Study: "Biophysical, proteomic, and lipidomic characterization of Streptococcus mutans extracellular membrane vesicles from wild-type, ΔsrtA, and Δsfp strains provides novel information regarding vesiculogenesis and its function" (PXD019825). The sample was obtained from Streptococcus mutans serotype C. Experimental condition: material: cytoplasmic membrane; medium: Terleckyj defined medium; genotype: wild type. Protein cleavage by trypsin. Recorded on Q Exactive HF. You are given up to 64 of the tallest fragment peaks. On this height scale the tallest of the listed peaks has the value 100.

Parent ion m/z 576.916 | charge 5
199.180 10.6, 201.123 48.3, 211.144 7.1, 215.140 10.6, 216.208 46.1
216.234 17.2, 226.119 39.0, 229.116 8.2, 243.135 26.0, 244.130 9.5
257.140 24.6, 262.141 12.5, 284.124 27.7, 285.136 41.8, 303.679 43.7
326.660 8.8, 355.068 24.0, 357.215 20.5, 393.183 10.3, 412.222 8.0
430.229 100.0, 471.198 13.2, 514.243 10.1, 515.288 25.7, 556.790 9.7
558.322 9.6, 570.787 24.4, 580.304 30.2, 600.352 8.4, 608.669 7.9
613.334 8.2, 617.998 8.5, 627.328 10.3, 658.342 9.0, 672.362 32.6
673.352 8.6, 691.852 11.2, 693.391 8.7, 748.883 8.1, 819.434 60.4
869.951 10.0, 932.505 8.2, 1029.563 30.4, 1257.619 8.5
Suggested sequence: HFADKADIELLEIKDIPIFNKPADK
Estimated probability: 0.99
Not ruled out: none
Elemental formula: C133H210N32O39; Calculated mass: 2879.5433 Da; Bonds covered: 15 of 24; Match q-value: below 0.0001; Protein match: NAD(P)H-dependent oxidoreductase (IGS65_002800, A0AAX1K3X4); Location: 26-50; Taxon: Streptococcus mutans
Peak annotations: y2 262.141; y4 430.229; y5 558.322; y6 672.362; y7 819.434; y9 1029.563; y9++ 515.288; y12++ 693.391; b2 285.136; b4 471.198; b7++ 393.183; b9++ 514.243; b10++ 570.787; b11++ 627.328; b12++ 691.852; b15++ 869.951; b15+++ 580.304; b16+++ 617.998; y2-H2O 244.130; y4-H2O 412.222; b6-H2O++ 326.660; a2 257.140; DI-CO internal 201.123; IP internal 211.144; IE-CO internal 215.140; DI internal 229.116; IE internal 243.135; PAD internal 284.124; PIFNK internal 600.352